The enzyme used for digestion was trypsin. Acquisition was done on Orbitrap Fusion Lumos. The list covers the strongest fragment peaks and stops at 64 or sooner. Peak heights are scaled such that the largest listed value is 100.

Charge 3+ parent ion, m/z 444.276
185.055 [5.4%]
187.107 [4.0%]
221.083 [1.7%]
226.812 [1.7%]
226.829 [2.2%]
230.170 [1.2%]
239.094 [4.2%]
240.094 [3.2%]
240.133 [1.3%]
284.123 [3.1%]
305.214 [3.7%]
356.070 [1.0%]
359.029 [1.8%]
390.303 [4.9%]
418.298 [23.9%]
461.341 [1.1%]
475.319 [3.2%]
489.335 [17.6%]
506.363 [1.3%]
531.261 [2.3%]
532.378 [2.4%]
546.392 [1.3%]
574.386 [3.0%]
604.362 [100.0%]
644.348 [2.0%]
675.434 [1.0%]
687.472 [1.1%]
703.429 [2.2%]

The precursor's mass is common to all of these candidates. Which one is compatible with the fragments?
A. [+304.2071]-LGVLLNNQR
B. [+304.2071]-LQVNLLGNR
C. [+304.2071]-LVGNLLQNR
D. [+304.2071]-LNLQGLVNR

A. Matched fragment ions of the b and y series: 6 for A, 1 for B, 2 for C and 1 for D.

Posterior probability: 0.99
Fragment matches:
531.261: y4
644.348: y5
418.298: b1
475.319: b2
574.386: b3
687.472: b4
390.303: a1
546.392: a3
305.214: tag ion